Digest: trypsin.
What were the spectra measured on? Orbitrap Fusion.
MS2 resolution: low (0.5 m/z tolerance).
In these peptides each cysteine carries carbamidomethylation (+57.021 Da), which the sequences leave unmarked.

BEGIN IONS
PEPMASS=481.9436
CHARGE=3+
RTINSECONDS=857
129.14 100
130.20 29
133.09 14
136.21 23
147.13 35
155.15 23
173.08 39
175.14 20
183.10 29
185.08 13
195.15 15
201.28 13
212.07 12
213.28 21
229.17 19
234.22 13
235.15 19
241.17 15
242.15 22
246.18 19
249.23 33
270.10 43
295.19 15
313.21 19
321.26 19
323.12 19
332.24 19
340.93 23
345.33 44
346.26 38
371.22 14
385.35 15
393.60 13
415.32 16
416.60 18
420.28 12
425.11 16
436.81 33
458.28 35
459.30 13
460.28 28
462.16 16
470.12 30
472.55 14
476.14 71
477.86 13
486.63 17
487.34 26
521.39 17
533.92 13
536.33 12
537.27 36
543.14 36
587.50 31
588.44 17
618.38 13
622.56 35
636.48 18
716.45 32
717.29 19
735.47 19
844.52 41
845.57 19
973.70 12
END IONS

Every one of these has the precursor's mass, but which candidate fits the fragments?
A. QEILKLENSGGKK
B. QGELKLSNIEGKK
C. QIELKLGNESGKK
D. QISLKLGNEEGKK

Answer: A, QEILKLENSGGKK.

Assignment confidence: 99%
Peak assignments:
129.14  y_1-18
147.13  y_1
195.15  y_4^2+
332.24  y_3
371.22  b_3
416.60  y_8^2+
537.27  y_10^2+